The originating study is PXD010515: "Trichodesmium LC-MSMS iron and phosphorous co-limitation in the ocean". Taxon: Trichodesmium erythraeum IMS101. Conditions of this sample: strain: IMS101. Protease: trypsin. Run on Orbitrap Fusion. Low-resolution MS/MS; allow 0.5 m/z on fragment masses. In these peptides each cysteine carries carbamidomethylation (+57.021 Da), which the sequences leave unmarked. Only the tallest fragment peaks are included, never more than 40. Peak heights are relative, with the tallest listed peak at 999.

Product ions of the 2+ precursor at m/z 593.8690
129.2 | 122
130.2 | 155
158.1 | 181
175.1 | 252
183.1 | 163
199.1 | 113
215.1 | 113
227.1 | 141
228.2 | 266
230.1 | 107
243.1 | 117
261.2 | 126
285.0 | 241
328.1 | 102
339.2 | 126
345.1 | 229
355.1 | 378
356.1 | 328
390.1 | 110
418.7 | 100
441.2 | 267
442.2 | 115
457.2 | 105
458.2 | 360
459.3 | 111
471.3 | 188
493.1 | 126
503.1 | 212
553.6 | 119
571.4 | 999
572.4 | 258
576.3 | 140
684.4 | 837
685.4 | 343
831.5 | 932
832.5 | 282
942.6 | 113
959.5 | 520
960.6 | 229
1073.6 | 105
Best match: LNQFILLLGR
Match probability: 99%
Modifications: none
Molecular formula: C56H95N15O13
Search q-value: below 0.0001
Neutral mass: 1185.723 Da
Order not shown by the fragments: L8-G9
Interpreted peaks:
- y1, 175.1
- y3, 345.1
- y4, 458.2
- y5, 571.4
- y6, 684.4
- y7, 831.5
- y8, 959.5
- y9, 1073.6
- b2, 228.2
- b4, 503.1
- y1-NH3, 158.1
- y2-NH3, 215.1
- y4-NH3, 441.2
- y8-NH3, 942.6
- b3-NH3, 339.2
- a3 or y3-NH3, 328.1
- y4 isotope, 459.3
- y5 isotope, 572.4
- y6 isotope, 685.4
- y7 isotope, 832.5
- y8 isotope, 960.6